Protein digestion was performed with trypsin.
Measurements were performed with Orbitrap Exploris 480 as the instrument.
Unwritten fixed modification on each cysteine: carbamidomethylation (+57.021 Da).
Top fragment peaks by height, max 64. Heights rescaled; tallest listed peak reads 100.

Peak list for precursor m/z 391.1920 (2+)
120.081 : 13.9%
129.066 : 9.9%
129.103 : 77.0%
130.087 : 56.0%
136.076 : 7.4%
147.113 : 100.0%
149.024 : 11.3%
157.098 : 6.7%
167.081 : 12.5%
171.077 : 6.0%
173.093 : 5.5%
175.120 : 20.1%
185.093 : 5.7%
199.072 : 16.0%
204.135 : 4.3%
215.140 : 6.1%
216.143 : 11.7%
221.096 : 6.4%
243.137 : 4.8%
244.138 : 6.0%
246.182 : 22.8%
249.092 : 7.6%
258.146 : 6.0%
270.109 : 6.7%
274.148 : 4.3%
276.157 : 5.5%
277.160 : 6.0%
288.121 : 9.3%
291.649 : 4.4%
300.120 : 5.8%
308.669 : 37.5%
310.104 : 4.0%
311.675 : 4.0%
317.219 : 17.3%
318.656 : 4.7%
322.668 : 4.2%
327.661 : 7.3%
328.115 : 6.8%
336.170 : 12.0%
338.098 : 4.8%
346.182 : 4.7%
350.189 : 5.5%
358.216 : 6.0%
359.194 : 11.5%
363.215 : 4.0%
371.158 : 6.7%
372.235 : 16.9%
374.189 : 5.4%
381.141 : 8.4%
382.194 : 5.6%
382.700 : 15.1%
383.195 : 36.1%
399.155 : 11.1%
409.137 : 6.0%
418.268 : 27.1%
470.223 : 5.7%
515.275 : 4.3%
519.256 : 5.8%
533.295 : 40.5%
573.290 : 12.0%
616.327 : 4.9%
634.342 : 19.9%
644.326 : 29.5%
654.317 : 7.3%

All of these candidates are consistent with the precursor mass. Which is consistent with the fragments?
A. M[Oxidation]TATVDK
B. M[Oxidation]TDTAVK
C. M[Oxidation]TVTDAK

Answer: B, M[Oxidation]TDTAVK.

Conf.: confident, 99%
Fragment annotation: 147.11 [y1]; 129.10 [y1-H2O]; 130.09 [y1-NH3]; 533.30 [y5]; 308.67 [y6-H2O^2]; 418.27 [y4]; 246.18 [y2]; 634.34 [y6]; 317.22 [y3]; 359.19 [precursor-CH4SO^2]; 288.12 [internal DTA]; 249.09 [b2]; 270.11 [internal DTA-H2O]; 221.10 [a2]; 258.15 [y5-H2O^2]; 300.12 [b3-CH4SO]; 185.09 [b2-CH4SO]; 173.09 [internal TA]; 616.33 [y6-H2O]